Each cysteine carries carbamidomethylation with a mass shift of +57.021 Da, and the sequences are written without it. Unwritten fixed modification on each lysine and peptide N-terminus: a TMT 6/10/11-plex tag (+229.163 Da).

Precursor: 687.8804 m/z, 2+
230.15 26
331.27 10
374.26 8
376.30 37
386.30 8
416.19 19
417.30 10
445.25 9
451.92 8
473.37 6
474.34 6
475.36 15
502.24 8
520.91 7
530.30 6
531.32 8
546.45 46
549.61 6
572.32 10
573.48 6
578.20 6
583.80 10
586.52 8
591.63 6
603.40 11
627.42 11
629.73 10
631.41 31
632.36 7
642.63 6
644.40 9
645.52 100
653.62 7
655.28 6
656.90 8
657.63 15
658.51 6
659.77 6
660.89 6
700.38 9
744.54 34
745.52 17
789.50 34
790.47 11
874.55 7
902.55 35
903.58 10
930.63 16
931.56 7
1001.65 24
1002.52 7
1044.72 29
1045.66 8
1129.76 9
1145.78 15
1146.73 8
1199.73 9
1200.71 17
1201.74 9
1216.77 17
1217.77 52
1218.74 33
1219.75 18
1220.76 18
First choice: TNGESALVGAAR (confident, 99%)
PTMs: only the fixed ones
Calculated mass: 1373.7466 Da
Error: -0.2 ppm
Protein: Uncharacterized protein (PECAL_4P09180, A0A8J2X435)
Protein positions: 109-120
Taxon: Pelagomonas calceolata
Observed mass: 1373.746 Da
Residues the ladder does not order: G9-A10
What each peak is: 331.27 (b1) | 374.26 (y4) | 445.25 (b2) | 473.37 (y5) | 474.34 (a3) | 502.24 (b3) | 586.52 (y6) | 603.40 (a4) | 631.41 (b4) | 632.36 (b4 isotope) | 657.63 (y7) | 658.51 (y7 isotope) | 700.38 (b5-H2O) | 744.54 (y8) | 745.52 (y8 isotope) | 789.50 (b6) | 790.47 (b6 isotope) | 874.55 (a7) | 902.55 (b7) | 903.58 (b7 isotope) | 930.63 (y10) | 931.56 (y10 isotope) | 1001.65 (b8) | 1002.52 (b8 isotope) | 1044.72 (y11) | 1045.66 (y11 isotope) | 1129.76 (b10) | 1200.71 (b11) | 1201.74 (b11 isotope)

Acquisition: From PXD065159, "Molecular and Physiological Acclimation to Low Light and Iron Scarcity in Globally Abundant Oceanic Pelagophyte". Sample origin: Pelagomonas calceolata. Conditions of this sample: strain: CCMP1756; material: cells; medium: Aquil synthetic seawater; mixed conditions: iron replete, deplete and resupply at high and low light, day and night, plus pooled reference; fraction: 4. Digestion of the proteins employed trypsin. Note that the data were acquired on LTQ Orbitrap Velos with CID fragmentation. Fragment masses are of low resolution, good to about 0.5 m/z.